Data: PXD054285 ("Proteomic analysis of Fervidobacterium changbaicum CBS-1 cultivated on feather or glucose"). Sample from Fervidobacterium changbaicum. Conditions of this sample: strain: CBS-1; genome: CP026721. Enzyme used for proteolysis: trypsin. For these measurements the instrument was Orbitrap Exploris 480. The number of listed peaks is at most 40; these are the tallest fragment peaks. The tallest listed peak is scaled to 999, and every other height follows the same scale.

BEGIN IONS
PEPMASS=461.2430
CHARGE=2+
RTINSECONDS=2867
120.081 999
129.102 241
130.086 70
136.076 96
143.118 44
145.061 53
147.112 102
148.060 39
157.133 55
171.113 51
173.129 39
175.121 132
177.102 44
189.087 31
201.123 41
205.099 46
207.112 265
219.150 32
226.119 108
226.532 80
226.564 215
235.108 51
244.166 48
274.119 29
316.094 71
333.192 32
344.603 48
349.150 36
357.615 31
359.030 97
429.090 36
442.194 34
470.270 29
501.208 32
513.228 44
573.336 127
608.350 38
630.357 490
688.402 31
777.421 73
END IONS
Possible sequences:
  SGFGLGVER	0.98
Formula: C40H64N12O13
Monoisotopic mass: 920.4716 Da
Intensity explained: 51%
Cleavages seen: 4 of 8
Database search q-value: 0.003
Species: Fervidobacterium changbaicum
Observed mass: 920.471 Da
Cleavage: one end was not made by the enzyme
Interpreted peaks: Imm-F 120.081, internal GL-CO 143.118, b2+ 145.061, internal GL 171.113, y1+ 175.121, internal GF-CO 177.102, internal GF 205.099, b3-H2O+ 274.119, b4+ 349.150, y5+ 573.336, y6+ 630.357, y7+ 777.421